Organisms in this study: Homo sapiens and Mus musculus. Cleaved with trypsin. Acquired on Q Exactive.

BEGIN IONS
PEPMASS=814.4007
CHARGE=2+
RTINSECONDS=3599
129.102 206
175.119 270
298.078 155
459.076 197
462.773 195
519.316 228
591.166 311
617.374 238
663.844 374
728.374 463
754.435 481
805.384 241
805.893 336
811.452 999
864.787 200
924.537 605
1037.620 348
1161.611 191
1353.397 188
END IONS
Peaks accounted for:
y1 +R 175.119
y5 617.374
y6 +H 754.435
y7 +G 811.452
y8 +L 924.537
y8^2 462.773
y9 +L 1037.620
y9^2 519.316
y11^2 +C(cam)E 663.844
y12^2 +E 728.374
b5 591.166
parent-H2O^2 805.384
parent-NH3^2 805.893
Proposed sequence: GDEC(cam)ELLGHSKNIR
How sure: near certain, 99%
Elemental formula: C66H110N22O24S
Calculated monoisotopic mass: 1626.7784 Da
Bonds covered: 8 of 13
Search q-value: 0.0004
Protein: Elongation factor Tu, mitochondrial (TUFM, P49411)